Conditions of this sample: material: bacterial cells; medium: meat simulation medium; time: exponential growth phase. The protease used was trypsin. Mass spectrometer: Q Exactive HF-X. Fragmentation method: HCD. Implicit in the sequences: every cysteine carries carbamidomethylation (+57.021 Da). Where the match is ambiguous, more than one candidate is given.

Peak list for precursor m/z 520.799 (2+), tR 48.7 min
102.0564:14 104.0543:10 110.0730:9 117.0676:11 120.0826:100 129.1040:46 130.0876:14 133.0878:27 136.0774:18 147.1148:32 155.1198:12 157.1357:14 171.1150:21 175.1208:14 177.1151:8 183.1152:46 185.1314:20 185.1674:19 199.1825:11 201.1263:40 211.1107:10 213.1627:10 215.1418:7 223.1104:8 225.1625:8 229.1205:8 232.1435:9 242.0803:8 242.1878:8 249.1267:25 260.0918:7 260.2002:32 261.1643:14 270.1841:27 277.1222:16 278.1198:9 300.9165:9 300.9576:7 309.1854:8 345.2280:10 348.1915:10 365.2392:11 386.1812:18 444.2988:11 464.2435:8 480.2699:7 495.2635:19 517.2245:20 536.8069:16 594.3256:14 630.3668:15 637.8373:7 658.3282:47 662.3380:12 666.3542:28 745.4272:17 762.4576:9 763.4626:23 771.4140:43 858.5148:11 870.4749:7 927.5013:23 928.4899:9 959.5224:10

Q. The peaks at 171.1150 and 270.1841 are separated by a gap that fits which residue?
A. With a residue mass of 99.0684, valine (V) matches the gap of 99.0691.

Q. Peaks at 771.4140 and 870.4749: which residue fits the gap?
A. The gap comes to 99.0609. The residue that fits is valine (V), residue mass 99.0684.

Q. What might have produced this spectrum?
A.
* LGVIYFNSK	99%

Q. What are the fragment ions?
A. 120.0826 (imm F), 658.3282 (y5), 129.1040 (y1-18), 771.4140 (y6), 147.1148 (y1), 270.1841 (b3), 927.5013 (y8), 171.1150 (b2), 495.2635 (y4), 136.0774 (imm Y), 130.0876 (y1-17), 348.1915 (y3), 242.1878 (a3), 870.4749 (y7)

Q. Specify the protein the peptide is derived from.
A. DUF5808 domain-containing protein (RAK27_05885, A0AAW9JXG0, Carnobacterium maltaromaticum), residues 326 to 334.

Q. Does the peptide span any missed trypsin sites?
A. Missed sites: 0.

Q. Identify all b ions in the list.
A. b2 and b3.

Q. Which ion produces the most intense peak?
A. What appears at m/z 120.0826 is imm F, namely the immonium ion of phenylalanine.